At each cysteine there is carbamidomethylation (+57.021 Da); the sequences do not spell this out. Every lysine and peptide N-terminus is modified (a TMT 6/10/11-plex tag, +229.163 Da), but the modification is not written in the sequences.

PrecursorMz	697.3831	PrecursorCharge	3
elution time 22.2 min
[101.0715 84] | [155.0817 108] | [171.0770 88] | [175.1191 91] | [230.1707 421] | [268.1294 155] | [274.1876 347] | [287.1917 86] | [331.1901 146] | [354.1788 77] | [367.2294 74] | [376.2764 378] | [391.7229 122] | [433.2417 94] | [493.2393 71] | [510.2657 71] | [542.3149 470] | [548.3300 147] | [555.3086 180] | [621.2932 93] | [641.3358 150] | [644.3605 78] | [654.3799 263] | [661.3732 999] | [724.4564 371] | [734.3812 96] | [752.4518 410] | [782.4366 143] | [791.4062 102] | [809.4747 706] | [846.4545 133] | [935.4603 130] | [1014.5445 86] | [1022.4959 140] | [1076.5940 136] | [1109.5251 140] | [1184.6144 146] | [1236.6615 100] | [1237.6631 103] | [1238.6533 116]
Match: GPTGPIGPP[Oxidation]GPAGQP[Oxidation]GDK (confidence 70%)
Precursor neutral mass: 2089.127 Da
Fragment assignments: 101.07 [Q immonium]; 155.08 [internal GP]; 171.08 [internal P[Oxidation]G]; 230.17 [whole tag]; 268.13 [internal GPP[Oxidation]]; 287.19 [b1]; 331.19 [y4++]; 354.18 [internal PAGQ]; 376.28 [y1]; 493.24 [internal PP[Oxidation]GPAG]; 542.31 [b4]; 548.33 [y3]; 641.34 [y11++]; 661.37 [y4]; 724.46 [a6]; 752.45 [b6]; 809.47 [b7]; 846.45 [y6]; 1014.54 [y8]; 1076.59 [b10]; 1184.61 [y10]

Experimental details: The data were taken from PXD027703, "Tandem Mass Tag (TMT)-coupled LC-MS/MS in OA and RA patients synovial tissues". The biological material was derived from Homo sapiens. Quantitative proteomics comparing synovial tissue from rheumatoid arthritis and osteoarthritis patients undergoing joint replacement. Patient samples were pooled into three groups per disease, TMT-labelled, combined into one multiplex and fractionated by high pH reversed phase; each run is one fraction of the mixed sample. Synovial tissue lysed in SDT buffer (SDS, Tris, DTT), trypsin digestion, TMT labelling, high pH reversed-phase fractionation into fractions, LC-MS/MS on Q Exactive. Conditions of this sample: run type: fraction series; material: synovial tissue; mixed groups: rheumatoid arthritis pools and osteoarthritis pools; extract: high pH reversed-phase peptide fraction. The proteins underwent trypsin digestion. Acquisition details: instrument Q Exactive, fragmentation HCD.